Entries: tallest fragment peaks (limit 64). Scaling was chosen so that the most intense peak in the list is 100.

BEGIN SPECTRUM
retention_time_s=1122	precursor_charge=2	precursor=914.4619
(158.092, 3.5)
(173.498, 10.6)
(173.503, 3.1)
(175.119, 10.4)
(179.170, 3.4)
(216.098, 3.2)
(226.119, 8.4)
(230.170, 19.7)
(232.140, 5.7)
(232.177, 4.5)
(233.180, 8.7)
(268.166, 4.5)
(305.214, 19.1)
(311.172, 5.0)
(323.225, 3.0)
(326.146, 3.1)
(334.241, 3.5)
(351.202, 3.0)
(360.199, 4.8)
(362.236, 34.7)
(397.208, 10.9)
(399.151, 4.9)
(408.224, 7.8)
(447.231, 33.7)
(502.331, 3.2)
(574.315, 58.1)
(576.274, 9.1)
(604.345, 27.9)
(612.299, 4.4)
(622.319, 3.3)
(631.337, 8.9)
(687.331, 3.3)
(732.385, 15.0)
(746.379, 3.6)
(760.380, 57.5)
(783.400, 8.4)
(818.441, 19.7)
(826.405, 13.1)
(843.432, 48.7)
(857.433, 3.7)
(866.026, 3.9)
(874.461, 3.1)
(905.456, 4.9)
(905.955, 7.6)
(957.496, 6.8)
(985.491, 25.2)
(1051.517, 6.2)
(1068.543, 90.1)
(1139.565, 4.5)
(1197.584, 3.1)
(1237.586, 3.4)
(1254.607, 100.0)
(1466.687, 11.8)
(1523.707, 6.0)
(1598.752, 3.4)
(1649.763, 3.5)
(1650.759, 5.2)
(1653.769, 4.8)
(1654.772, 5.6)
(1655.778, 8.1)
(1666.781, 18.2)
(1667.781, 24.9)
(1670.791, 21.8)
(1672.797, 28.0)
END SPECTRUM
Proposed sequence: (tmtpro)-GPDGEPQPGLESQGR [firm, 99%]
PTMs: a TMTpro tag on the N-terminus | Elemental formula: C70[13C]7H123N21[15N]2O28 | Calculated mass: 1826.9083 Da | Observed mass: 1826.909 Da | Order not fixed by the main ion series: P2-D3
Explained peaks:
158.092,y1-NH3
175.119,y1
216.098,internal-SQ
226.119,internal-PQ
232.140,y2
268.166,internal-PGL
305.214,intact tag
334.241,a1
360.199,y3
362.236,b1
397.208,internal-PGLE
399.151,internal-PDGE
447.231,y4
574.315,b3
576.274,y5
612.299,internal-PGLESQ
622.319,internal-PQPGLE
631.337,b4
732.385,a5
746.379,y7
760.380,b5
826.405,y8-NH3
843.432,y8
857.433,b6
905.456,p-H2O^2+
905.955,p-NH3^2+
957.496,a7
985.491,b7
1051.517,y10-NH3
1068.543,y10
1139.565,b9
1197.584,y11
1237.586,y12-NH3
1254.607,y12
1466.687,y14

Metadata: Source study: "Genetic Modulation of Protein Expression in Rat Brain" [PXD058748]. Origin (species): Rattus norvegicus. The sample: material: whole brain. Digestion protease: trypsin. Mass spectrometer: Orbitrap Fusion. Fragmentation method: HCD.